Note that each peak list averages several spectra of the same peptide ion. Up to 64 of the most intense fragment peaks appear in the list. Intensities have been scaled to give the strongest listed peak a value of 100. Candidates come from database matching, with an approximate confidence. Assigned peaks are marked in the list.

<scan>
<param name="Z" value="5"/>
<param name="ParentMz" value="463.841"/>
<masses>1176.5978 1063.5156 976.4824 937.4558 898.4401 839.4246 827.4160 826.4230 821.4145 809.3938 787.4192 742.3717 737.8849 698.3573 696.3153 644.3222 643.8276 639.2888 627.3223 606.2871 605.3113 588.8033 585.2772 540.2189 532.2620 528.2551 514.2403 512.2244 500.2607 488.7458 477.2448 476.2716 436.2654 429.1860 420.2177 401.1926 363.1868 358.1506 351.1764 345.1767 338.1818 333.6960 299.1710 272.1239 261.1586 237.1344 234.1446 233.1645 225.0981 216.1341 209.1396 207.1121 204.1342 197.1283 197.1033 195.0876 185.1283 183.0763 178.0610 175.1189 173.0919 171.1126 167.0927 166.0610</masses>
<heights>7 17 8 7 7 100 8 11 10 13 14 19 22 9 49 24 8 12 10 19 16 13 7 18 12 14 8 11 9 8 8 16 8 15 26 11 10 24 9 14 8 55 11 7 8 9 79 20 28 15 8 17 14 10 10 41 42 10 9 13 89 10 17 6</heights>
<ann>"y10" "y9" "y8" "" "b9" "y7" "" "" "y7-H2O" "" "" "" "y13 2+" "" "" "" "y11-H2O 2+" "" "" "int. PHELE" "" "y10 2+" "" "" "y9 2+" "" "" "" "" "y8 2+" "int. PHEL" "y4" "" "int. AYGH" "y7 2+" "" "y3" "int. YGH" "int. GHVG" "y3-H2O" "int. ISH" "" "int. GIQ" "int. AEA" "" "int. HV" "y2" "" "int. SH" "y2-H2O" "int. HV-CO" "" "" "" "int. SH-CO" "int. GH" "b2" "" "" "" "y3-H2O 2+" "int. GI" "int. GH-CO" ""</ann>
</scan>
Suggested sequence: LAEAYGHVGIQISHPHELESK
Confidence: firm, 99%
Calculated monoisotopic mass: 2314.1706 Da; Share of listed intensity explained: 62%; Protein's organism: Escherichia coli; Residues whose order the peaks leave open: L1-A2, E3-V8, I10-Q11, P15-E17, S20-K21

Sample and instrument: The biological source of the sample is Escherichia coli. MS2 fragmentation method: HCD.